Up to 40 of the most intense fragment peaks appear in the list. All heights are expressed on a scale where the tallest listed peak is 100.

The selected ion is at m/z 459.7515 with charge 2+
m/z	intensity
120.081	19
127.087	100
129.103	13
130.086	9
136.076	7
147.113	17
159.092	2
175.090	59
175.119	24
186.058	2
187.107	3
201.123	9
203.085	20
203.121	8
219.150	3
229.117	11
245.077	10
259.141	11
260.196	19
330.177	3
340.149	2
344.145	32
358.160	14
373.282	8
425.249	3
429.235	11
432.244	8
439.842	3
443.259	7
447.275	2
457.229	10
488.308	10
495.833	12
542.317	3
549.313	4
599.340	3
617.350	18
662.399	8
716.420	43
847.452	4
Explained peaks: 147.113 y(1) +K, 260.196 y(2) +L, 373.282 y(3) +L, 488.308 y(4) +D, 617.350 y(5) +E, 716.420 y(6) +V, 847.452 y(7) +M, 203.085 b(2) +AM, 129.103 y(1)-H2O, 130.086 y(1)-NH3, 599.340 y(5)-H2O, 175.090 a(2), 340.149 internal EDL-H2O, 344.145 internal VED, 358.160 internal EDL, 457.229 internal VEDL
Assignment: AMVEDLLK
Estimated confidence: 99%
Chemical formula: C40H71N9O13S | Precursor error: -0.8 ppm | Cleavages seen: 7 of 7 | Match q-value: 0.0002 | Protein: UDP-glucose 4,6-dehydratase (A0A3Q7IBT3) | Protein positions: 717-724 | Taxon: Solanum lycopersicum | Order not fixed by the main ion series: none

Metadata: Derived from Solanum lycopersicum. Digestion of the proteins employed trypsin. The instrument was Q Exactive.